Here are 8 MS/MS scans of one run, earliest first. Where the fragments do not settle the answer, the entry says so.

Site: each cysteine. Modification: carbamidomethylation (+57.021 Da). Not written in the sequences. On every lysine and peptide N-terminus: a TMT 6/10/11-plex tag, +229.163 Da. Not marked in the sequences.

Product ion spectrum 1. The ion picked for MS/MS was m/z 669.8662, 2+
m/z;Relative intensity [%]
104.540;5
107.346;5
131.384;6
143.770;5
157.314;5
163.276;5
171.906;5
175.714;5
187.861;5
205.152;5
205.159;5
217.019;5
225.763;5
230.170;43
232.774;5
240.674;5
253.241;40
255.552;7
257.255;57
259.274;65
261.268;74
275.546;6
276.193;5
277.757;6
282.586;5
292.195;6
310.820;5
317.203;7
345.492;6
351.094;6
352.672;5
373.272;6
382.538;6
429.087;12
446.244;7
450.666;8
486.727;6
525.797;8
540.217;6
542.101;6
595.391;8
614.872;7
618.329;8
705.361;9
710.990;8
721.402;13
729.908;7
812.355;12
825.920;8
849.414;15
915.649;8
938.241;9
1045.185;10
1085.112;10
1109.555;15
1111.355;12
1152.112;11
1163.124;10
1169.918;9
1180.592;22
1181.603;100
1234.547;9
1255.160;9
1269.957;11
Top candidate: SETASSGNK
Match probability: 0.90
Other candidates: none found
PTMs: only the fixed ones; Intensity explained: 12%; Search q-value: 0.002; From protein: Translation initiation factor 4E (MGAL_10B077300, A0A8B6BYL3); Taxon: Mytilus galloprovincialis; Stretches of unproven order: T3-A4, S6-G7, N8-K9
Identified fragments: cleaved tag at 230.17, b1 at 317.20, b2 at 446.24, b4 at 618.33, b5 at 705.36, y5 at 721.40, b7 at 849.41

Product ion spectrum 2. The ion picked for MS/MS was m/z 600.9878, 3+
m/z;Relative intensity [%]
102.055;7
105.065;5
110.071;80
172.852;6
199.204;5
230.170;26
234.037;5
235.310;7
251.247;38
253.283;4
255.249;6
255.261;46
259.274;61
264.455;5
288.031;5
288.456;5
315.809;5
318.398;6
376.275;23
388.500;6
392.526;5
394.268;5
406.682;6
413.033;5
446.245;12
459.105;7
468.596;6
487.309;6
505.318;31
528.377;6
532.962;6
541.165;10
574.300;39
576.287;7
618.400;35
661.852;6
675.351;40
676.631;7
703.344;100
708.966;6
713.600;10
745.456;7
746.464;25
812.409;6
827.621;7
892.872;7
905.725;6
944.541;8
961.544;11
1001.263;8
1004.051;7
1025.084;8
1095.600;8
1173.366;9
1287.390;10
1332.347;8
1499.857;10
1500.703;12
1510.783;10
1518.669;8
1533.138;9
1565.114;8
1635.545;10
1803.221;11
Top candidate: SEQEHSQQIEK
Match probability: 0.99
Other candidates: none found
PTMs: only the fixed ones; Intensity explained: 47%; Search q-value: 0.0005; Stretches of unproven order: S1-E2, S6-Q7
Identified fragments: E immonium at 102.06, H immonium at 110.07, cleaved tag at 230.17, y1 at 376.28, b2 at 446.25, y2-H2O at 487.31, y2 at 505.32, b3 at 574.30, y3 at 618.40, a4 at 675.35, b4 at 703.34, y4 at 746.46, y6 at 961.54

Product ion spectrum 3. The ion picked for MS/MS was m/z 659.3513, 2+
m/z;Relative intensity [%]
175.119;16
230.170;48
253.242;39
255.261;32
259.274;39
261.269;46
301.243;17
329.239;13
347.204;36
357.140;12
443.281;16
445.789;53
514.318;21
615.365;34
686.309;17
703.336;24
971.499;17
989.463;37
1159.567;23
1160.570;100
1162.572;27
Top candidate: VNATPGSDATR
Match probability: 0.99
Other candidates: none found
PTMs: only the fixed ones; Intensity explained: 46%; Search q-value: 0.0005; From protein: Calponin-homology (CH) domain-containing protein (MGAL_10B092334B, A0A8B6CEG0); Taxon: Mytilus galloprovincialis; Stretches of unproven order: P5-D8, A9-T10
Identified fragments: y1 at 175.12, cleaved tag at 230.17, a1 at 301.24, b1 at 329.24, y3 at 347.20, int. PGSD at 357.14, b2 at 443.28, b3 at 514.32, b4 at 615.37, y7-NH3 at 686.31, y7 at 703.34, b8 at 971.50, y10 at 989.46

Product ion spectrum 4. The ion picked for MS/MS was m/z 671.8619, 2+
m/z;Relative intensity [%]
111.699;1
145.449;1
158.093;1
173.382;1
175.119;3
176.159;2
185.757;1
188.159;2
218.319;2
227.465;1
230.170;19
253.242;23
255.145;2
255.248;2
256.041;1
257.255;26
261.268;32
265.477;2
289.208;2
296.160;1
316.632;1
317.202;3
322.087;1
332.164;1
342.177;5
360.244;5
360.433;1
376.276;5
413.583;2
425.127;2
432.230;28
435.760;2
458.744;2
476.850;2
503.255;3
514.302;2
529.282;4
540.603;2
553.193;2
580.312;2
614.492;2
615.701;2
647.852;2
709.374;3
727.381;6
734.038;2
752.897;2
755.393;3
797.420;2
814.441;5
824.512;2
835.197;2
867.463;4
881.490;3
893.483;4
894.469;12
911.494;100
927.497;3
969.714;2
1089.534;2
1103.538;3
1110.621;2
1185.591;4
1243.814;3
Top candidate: SDPPTLSGPSR
Match probability: 0.99
Other candidates: none found
PTMs: only the fixed ones; Intensity explained: 55%; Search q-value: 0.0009; From protein: STE20-like kinase (MGAL_10B065022, A0A8B6CCH4); Taxon: Mytilus galloprovincialis; Stretches of unproven order: P4-T5, G8-S10
Identified fragments: y1-NH3 at 158.09, y1 at 175.12, cleaved tag at 230.17, a1 at 289.21, int. PPT at 296.16, b1 at 317.20, y3-NH3 at 342.18, b2 at 432.23, y5 at 503.26, b3 at 529.28, b5-H2O at 709.37, b5 at 727.38, y8-NH3 at 797.42, y8 at 814.44, y9-H2O at 893.48, y9-NH3 at 894.47, y9 at 911.49, b7 at 927.50

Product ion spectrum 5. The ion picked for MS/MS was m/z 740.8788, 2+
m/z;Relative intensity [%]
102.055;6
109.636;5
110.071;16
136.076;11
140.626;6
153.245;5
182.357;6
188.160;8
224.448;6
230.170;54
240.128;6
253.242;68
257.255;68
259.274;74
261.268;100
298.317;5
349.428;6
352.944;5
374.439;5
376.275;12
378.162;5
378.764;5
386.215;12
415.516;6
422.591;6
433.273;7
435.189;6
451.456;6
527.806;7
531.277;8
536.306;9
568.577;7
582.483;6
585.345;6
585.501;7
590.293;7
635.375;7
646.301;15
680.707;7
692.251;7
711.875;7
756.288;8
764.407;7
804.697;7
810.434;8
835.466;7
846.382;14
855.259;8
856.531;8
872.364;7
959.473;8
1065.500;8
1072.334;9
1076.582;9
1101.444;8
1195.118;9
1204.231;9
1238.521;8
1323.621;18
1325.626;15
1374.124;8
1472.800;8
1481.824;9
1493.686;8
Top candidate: WDDAEVCK
Match probability: 0.90
Other candidates: none found
PTMs: only the fixed ones; Intensity explained: 18%; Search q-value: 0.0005; From protein: Luc7-like protein 3 (MGAL_10B061712, A0A8B6GR16); Taxon: Mytilus galloprovincialis; Stretches of unproven order: none
Identified fragments: E immonium at 102.06, cleaved tag at 230.17, y1 at 376.28, b2 at 531.28, y2 at 536.31, y3 at 635.38, b3 at 646.30, y4 at 764.41, y5 at 835.47, b5 at 846.38, y7 at 1065.50

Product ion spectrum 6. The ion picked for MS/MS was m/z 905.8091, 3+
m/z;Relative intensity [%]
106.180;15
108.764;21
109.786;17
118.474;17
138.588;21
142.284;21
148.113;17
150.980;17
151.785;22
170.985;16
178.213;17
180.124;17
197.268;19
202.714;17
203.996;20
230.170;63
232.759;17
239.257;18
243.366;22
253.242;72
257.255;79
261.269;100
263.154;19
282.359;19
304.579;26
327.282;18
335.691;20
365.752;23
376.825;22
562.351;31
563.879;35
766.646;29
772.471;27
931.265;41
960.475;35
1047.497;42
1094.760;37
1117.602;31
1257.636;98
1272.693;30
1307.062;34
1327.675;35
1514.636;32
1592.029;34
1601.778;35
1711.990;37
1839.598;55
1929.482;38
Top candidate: ITQSLEESANRPISATEAAAAAER
Match probability: 0.60
Other candidates: something else 0.40
Identified fragments: cleaved tag at 230.17, b5 at 772.47, y10 at 960.48, y11 at 1047.50, b8 at 1117.60, y13 at 1257.64

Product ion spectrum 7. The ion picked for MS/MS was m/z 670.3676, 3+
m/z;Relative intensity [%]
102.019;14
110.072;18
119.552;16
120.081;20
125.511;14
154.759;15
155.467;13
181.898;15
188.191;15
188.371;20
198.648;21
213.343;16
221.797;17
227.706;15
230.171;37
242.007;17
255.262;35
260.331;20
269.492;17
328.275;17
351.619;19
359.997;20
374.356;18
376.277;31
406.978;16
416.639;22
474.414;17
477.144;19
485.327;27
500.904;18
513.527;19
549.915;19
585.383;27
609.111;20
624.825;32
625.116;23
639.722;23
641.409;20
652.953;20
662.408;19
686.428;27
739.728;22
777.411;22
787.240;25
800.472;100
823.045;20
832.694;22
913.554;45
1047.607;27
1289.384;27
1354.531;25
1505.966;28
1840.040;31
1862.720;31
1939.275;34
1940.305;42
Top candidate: LLETNLVTEDEM(+15.99)K
Match probability: 0.90
Other candidates: none found
PTMs: oxidation on M12; Intensity explained: 20%; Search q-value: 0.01; Stretches of unproven order: L1-E3, V7-M12
Identified fragments: cleaved tag at 230.17, y1 at 376.28, b3 at 585.38, b4 at 686.43, b5 at 800.47, b6 at 913.55

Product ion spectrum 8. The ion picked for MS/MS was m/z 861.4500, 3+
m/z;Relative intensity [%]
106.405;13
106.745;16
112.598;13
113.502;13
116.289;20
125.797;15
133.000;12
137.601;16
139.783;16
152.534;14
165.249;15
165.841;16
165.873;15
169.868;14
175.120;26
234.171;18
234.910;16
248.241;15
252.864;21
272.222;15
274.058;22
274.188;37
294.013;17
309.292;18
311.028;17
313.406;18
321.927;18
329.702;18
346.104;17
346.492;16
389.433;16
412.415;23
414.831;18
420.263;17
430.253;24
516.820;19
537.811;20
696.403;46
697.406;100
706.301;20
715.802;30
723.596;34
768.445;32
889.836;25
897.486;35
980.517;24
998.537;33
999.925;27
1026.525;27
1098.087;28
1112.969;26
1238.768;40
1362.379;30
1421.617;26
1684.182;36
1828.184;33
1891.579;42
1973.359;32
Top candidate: EAPGLAETVSDSNILCPLPDVR
Match probability: 0.90
Other candidates: none found
PTMs: only the fixed ones; Intensity explained: 26%; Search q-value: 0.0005; From protein: VWFA domain-containing protein (MGAL_10B041648, A0A8B6HQZ2); Taxon: Mytilus galloprovincialis; Stretches of unproven order: E1-A2, P3-L5, V9-C16, P17-D20
Identified fragments: y1 at 175.12, y2 at 274.19, b2 at 430.25, y6 at 696.40, b5 at 697.41, b6 at 768.45, b7 at 897.49, b8-H2O at 980.52, b8 at 998.54

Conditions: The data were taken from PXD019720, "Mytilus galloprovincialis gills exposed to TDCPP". Biological source: Mytilus galloprovincialis. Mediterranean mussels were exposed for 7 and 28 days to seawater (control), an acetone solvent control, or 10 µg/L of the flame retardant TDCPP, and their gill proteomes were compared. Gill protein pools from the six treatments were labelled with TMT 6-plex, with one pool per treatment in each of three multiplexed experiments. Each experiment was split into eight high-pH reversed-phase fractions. Digest: trypsin. Instrument for these spectra: LTQ Orbitrap Elite.